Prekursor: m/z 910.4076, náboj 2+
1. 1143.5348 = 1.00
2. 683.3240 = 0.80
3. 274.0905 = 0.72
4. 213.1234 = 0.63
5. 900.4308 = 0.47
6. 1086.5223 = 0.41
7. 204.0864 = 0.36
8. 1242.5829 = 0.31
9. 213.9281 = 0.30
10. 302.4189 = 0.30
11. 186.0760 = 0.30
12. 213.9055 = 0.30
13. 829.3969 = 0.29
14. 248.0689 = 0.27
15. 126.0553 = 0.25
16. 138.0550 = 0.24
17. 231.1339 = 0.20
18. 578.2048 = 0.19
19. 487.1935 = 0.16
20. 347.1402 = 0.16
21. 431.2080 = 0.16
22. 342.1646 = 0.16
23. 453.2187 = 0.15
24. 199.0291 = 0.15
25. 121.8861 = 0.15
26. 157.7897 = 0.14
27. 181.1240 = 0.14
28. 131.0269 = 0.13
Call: SC[Carbamidomethyl]VC[Carbamidomethyl]AVGWAGN[Ammonia-loss]GILC[Carbamidomethyl]GR
Match confidence: unlikely, 35%
Lower-ranked matches: other [likely, 65%]
Labelled peaks:
248.0689 → b2
347.1402 → b3
578.2048 → b5
829.3969 → y8
900.4308 → y9
1086.5223 → y10
1143.5348 → y11
1242.5829 → y12

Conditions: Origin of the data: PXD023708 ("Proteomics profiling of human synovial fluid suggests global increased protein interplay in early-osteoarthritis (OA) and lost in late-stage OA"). This one is from Homo sapiens. Conditions of this sample: material: synovial fluid; clinical group: knee osteoarthritis. Digestion protease: trypsin. Precursors were fragmented using HCD; instrument: Q Exactive HF-X.